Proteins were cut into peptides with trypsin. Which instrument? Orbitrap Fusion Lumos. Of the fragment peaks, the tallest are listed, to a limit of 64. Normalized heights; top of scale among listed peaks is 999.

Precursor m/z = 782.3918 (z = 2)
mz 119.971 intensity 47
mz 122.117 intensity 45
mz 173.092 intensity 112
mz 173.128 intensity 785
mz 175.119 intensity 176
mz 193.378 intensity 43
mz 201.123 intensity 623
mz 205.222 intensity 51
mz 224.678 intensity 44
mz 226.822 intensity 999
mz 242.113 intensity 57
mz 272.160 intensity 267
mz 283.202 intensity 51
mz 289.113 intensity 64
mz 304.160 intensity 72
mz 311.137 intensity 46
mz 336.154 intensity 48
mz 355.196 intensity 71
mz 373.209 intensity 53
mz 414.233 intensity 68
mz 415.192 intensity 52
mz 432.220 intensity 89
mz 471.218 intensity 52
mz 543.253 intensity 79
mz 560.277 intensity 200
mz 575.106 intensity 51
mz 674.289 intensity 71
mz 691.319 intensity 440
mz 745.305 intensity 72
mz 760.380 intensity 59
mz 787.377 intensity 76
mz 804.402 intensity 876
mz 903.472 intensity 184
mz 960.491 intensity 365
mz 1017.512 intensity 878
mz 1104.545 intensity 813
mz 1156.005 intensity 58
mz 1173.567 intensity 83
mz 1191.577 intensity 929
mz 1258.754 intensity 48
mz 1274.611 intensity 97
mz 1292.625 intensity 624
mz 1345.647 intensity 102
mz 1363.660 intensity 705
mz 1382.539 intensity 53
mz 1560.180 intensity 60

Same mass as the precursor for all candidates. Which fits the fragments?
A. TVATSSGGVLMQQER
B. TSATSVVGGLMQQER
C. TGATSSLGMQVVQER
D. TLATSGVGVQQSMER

Best fit: A

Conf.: secure, 99%
Peak assignments:
173.09 int(AT)
173.13 a2
175.12 y1
201.12 b2
272.16 b3
289.11 int(SSGG)
304.16 y2
355.20 b4-18
373.21 b4
415.19 y3-17
432.22 y3
543.25 y4-17
560.28 y4
674.29 y5-17
691.32 y5
760.38 b9
787.38 y6-17
804.40 y6
903.47 y7
960.49 y8
1017.51 y9
1104.55 y10
1173.57 y11-18
1191.58 y11
1274.61 y12-18
1292.63 y12
1345.65 y13-18
1363.66 y13